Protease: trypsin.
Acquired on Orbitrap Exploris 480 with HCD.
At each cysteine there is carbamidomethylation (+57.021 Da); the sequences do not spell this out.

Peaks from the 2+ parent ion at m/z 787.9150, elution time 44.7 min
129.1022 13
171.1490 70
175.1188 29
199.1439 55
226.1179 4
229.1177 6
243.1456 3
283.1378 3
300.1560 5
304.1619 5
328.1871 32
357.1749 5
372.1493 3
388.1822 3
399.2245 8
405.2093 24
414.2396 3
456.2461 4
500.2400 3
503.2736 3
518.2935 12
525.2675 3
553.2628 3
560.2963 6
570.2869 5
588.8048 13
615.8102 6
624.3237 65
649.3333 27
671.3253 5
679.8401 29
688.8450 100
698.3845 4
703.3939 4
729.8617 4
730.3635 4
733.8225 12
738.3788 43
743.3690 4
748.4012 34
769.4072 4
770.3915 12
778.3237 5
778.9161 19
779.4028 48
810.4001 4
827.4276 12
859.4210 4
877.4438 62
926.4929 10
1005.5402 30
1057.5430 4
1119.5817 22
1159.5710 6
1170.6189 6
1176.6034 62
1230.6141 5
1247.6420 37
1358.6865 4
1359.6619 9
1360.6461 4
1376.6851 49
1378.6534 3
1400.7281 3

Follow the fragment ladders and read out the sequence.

The precursor at m/z 787.9150 with charge 2+ has a neutral mass of 1573.815 Da.

y ladder, starting at 19.018 for water plus a proton, read from the C-terminus:
y1 175.1188: +156.1010 = R
y2 304.1619: +129.0431 = E
y3 405.2093: +101.0474 = T
y4 518.2935: +113.0842 = L/I
y5 649.3333: +131.0398 = M
y6 748.4012: +99.0679 = V
y7 877.4438: +129.0426 = E
y8 1005.5402: +128.0964 = K
y9 1119.5817: +114.0415 = N
y10 1176.6034: +57.0217 = G
y11 1247.6420: +71.0386 = A
y12 1376.6851: +129.0431 = E
Subtracting the last y ion from MH+: 198.14 = tentatively V + V

b series, read from the N-terminus, beginning at a proton (1.007):
b2 199.1439: +198.1366 = tentatively V + V
b3 328.1871: +129.0432 = E
b4 399.2245: +71.0374 = A
b5 456.2461: +57.0216 = G
b6 570.2869: +114.0408 = N
b7 698.3845: +128.0976 = K
b8 827.4276: +129.0431 = E
b9 926.4929: +99.0653 = V
b10 1057.5430: +131.0501 = M
b11 1170.6189: +113.0759 = L/I
How far from the last b ion to MH+ minus water? 386.19 = a stretch that the mass alone does not identify

Partial sequence: [198.1366]EAGNKEVMLTER. I and L are not distinguished.

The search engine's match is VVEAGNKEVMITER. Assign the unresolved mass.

The gap of 198.1366 is VV, calculated 198.137.
The whole peptide comes to 1573.813 Da, against 1573.815 measured.

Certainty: 99%
Ion assignments:
688.85	y12++
171.15	a2
624.32	y11++
1176.60	y10
877.44	y7
199.14	b2
1376.69	y12
779.40	parent-NH3++
738.38	y13++
1247.64	y11
748.40	y6
328.19	b3
1005.54	y8
175.12	y1
679.84	y12-H2O++
649.33	y5
405.21	y3
1119.58	y9
778.92	parent-H2O++
588.80	y10++
518.29	y4
827.43	b8
926.49	b9
1359.66	y12-NH3
399.22	b4
1170.62	b11
1159.57	y10-NH3
229.12	internal VE
615.81	y11-NH3++
560.30	y9++
300.16	internal VEA
1230.61	y11-NH3
357.17	internal VEAG
570.29	b6
304.16	y2
730.36	y13-NH3++ isotope
698.38	b7
1057.54	b10
456.25	b5
729.86	y13-NH3++
810.40	b8-NH3
503.27	y8++
388.18	y3-NH3
553.26	b6-NH3
243.15	internal NK
372.15	internal EAGN